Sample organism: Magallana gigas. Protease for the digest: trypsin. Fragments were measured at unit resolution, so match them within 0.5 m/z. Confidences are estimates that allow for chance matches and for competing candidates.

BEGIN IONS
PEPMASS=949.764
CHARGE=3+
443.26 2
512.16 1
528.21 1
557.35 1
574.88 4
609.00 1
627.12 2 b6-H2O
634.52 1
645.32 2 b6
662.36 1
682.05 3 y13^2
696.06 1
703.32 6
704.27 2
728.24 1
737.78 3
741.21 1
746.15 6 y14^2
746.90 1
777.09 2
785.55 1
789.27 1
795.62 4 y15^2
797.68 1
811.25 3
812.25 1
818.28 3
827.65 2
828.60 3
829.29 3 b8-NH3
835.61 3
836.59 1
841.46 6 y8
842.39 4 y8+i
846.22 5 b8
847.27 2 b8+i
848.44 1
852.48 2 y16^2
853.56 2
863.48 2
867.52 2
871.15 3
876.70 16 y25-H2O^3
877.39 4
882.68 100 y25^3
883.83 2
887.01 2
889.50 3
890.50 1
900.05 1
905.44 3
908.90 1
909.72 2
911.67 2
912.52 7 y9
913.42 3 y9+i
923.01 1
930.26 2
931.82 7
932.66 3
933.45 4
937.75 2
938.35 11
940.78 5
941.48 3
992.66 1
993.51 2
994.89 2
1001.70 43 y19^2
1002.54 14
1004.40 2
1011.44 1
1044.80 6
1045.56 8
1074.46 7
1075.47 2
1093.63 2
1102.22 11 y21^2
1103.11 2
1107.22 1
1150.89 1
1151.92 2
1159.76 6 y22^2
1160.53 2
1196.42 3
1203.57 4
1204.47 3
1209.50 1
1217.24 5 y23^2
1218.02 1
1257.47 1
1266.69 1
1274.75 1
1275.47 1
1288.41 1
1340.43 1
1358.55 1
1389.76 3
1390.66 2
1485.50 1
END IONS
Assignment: DSPDDDNSPSNNVQTIHVAPTDNAAPR
Conf.: 0.99
Modifications: none
Monoisotopic mass: 2846.2703 Da
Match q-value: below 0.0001